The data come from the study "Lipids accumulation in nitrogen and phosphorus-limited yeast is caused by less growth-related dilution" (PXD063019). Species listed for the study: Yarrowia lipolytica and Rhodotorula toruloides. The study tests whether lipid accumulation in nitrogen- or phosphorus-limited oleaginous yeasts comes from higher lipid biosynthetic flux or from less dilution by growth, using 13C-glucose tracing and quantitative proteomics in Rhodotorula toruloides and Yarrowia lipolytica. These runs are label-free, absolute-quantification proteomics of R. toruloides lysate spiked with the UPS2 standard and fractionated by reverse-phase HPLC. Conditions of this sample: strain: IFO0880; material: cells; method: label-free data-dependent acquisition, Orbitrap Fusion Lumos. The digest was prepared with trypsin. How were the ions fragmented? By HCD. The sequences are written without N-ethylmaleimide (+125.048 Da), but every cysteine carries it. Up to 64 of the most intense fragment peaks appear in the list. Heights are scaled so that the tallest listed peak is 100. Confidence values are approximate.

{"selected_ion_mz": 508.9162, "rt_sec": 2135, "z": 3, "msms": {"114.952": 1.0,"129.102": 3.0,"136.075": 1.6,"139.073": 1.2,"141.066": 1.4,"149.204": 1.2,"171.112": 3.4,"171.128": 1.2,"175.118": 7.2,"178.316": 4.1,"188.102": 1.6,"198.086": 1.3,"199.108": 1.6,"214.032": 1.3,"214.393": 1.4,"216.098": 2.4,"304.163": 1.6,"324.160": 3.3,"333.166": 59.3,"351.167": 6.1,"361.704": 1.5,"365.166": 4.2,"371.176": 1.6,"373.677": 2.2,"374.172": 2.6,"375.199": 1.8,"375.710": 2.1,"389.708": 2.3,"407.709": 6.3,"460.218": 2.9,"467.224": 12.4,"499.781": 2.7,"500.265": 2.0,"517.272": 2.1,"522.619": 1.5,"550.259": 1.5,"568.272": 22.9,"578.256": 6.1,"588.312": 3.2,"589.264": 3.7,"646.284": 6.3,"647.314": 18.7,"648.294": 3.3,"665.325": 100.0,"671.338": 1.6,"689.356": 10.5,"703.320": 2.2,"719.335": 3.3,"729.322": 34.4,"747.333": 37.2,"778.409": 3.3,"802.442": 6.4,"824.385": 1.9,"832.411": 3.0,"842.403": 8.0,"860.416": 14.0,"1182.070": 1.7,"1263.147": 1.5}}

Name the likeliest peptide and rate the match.
KMEAEGTLPTYER
Assignment confidence: secure, 99%

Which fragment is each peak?
665.33 [y5], 333.17 [y5++], 747.33 [b7], 729.32 [b7-H2O], 568.27 [y4], 647.31 [y5-H2O], 860.42 [b8], 467.22 [y3], 842.40 [b8-H2O], 175.12 [y1], 646.28 [b6], 365.17 [b7-H2O++], 589.26 [b5], 171.11 [internal-PT-CO], 719.34 [a7], 778.41 [y6], 648.29 [y5-NH3], 324.16 [y5-H2O++], 460.22 [b4], 374.17 [b7++], 389.71 [y6++], 136.08 [imm. Y], 199.11 [internal-PT], 304.16 [y2], 371.18 [b3-H2O], 550.26 [y4-H2O]
Another precursor seems to contribute: NTLTADLNR [z=2] - 216.10 [b2], 517.27 [y4], 588.31 [y5], 689.36 [y6], 802.44 [y7]